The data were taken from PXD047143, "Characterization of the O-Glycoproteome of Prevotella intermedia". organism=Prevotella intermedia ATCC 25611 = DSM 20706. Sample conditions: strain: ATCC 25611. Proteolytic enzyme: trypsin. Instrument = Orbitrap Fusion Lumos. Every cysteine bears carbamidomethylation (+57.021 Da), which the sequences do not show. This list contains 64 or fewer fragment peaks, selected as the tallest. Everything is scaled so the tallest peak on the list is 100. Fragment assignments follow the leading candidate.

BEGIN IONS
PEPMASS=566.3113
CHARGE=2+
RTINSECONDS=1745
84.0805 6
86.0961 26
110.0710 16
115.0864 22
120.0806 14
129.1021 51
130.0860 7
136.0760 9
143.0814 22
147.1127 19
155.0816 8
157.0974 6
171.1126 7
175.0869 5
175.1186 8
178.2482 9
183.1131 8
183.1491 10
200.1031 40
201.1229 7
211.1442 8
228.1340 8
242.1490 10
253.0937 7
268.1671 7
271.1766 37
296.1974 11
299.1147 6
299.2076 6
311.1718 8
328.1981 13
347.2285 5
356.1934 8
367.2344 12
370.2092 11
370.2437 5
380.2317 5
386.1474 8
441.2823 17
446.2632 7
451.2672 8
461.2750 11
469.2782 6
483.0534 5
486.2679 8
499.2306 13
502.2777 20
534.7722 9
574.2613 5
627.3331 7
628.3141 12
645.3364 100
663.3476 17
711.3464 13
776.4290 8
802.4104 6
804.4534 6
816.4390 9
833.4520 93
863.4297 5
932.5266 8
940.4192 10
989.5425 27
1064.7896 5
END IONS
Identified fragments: 84.08 -> imm(K-17), 86.10 -> imm(L/I), 115.09 -> a_2, 129.10 -> y_1-18, 130.09 -> y_1-17, 143.08 -> b_2, 147.11 -> y_1, 157.10 -> int GV, 171.11 -> int GL, 183.11 -> int SI-18, 200.10 -> b_3, 201.12 -> int SI, 228.13 -> int AGV, 328.20 -> a_5, 347.23 -> y_3, 356.19 -> b_5, 441.28 -> a_6, 451.27 -> b_6-18, 461.28 -> y_4, 469.28 -> b_6, 486.27 -> y_9-18(2+), 645.34 -> y_5-18, 663.35 -> y_5, 776.43 -> y_6, 833.45 -> y_7, 932.53 -> y_8, 989.54 -> y_9
Best match: AAGVGLW(ox)NSIK
Estimated confidence: about even
Close rivals: AAGVGIW(ox)NSIK - about even